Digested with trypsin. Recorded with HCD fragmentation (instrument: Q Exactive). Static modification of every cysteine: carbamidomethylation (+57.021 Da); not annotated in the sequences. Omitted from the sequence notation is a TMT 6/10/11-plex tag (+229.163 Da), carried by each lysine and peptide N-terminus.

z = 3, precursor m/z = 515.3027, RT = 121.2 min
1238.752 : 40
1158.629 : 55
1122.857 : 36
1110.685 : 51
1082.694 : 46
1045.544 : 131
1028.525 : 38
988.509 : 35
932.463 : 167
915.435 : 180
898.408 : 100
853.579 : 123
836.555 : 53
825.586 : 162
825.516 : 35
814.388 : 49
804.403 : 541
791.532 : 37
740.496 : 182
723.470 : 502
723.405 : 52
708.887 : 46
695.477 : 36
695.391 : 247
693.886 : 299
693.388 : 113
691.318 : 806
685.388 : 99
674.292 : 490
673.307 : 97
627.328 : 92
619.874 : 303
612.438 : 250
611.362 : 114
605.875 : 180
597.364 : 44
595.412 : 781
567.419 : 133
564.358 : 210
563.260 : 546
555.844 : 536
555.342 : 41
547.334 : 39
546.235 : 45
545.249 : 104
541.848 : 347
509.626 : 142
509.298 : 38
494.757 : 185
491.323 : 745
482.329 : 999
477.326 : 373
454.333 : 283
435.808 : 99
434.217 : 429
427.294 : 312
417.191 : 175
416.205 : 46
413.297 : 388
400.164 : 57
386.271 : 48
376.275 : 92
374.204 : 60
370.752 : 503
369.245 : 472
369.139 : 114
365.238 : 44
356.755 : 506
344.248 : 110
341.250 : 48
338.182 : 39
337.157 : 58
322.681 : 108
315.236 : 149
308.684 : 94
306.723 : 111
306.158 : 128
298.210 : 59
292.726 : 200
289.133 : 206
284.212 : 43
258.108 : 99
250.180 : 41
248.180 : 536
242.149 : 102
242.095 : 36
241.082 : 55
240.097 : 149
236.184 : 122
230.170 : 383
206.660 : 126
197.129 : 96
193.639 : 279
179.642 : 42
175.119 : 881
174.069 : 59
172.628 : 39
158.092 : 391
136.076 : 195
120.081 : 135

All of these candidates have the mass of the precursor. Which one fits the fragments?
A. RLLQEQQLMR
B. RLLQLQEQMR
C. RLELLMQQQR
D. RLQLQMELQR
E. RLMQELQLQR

Final answer: B, RLLQLQEQMR.

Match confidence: high
Annotated peaks:
158.092 y1-NH3
175.119 y1
193.639 b1²⁺
230.170 whole tag
240.097 internal QE-H2O
242.149 internal LQ
250.180 b2²⁺
258.108 internal QE
289.133 y2-NH3
298.210 b3-NH3²⁺
306.158 y2
306.723 b3²⁺
337.157 y5-H2O²⁺
370.752 b4²⁺
386.271 b1
416.205 y3-H2O
417.191 y3-NH3
427.294 b5²⁺
434.217 y3
482.329 b2-NH3
491.323 b6²⁺
509.298 prec-H2O³⁺
509.626 prec-NH3³⁺
545.249 y4-H2O
546.235 y4-NH3
547.334 b7-NH3²⁺
555.844 b7²⁺
563.260 y4
595.412 b3-NH3
611.362 b8-NH3²⁺
612.438 b3
619.874 b8²⁺
673.307 y5-H2O
674.292 y5-NH3
685.388 b9²⁺
691.318 y5
723.470 b4-NH3
740.496 b4
804.403 y6
825.586 a5
836.555 b5-NH3
853.579 b5
915.435 y7-NH3
932.463 y7
1028.525 y8-NH3
1045.544 y8
1082.694 a7
1110.685 b7
1158.629 y9